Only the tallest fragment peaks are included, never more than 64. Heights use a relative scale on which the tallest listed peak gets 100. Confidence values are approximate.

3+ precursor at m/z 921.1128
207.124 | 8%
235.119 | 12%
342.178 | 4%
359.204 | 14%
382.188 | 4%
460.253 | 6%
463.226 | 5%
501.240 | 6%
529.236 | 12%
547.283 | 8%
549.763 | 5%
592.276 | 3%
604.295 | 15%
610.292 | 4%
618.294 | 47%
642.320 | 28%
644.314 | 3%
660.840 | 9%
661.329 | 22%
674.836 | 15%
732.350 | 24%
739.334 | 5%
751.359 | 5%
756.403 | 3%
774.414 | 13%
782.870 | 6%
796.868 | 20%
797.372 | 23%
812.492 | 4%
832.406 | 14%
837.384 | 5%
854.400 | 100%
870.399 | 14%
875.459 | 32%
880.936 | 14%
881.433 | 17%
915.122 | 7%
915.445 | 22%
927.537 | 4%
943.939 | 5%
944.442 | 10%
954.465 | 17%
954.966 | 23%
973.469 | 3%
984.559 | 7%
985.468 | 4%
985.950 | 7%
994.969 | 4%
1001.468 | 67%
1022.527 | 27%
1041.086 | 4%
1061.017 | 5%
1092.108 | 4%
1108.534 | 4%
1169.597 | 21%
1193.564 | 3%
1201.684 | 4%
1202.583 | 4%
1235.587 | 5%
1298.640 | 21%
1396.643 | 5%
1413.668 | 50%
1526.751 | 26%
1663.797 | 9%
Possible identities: {"RENELPDFPHIDEFFTLNSTPSR": 0.99}
Modifications: none | Molecular formula: C123H181N33O40 | Monoisotopic mass: 2760.3144 Da | Intensity explained: 88% | Cleavages seen: 16 of 22 | Protein match: Myb/SANT-like DNA-binding domain-containing protein 4 (MSANTD4, Q8NCY6) | Location: 173-195 | Observed mass: 2760.317 Da
Explained peaks: internal PH-CO 207.124; internal PH 235.119; y3-NH3 342.178; y3 359.204; b3-H2O 382.188; y4 460.253; b8 2+ 501.240; b4 529.236; y5 547.283; b9 2+ 549.763; internal PHIDE 592.276; b10 2+ 618.294; b5 642.320; y6 661.329; b11 2+ 674.836; b12 2+ 732.350; y7-H2O 756.403; y7 774.414; b13 2+ 796.868; b13 2+ M+1 797.372; y14 2+ 832.406; b7 854.400; b14 2+ 870.399; y8 875.459; y15 2+ 880.936; y15 2+ M+1 881.433; p-NH3 3+ 915.445; b15 2+ 943.939; b15 2+ M+1 944.442; y16 2+ 954.465; y16 2+ M+1 954.966; a8 973.469; b16-NH3 2+ 985.950; b8 1001.468; y9 1022.527; y19-NH3 2+ 1108.534; y10 1169.597; b20-NH3 2+ 1193.564; b10 1235.587; y11 1298.640; y12-NH3 1396.643; y12 1413.668; y13 1526.751; y14 1663.797

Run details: The sample was sourced from Homo sapiens. Protein digestion was performed with trypsin. Note that fragmentation was by HCD.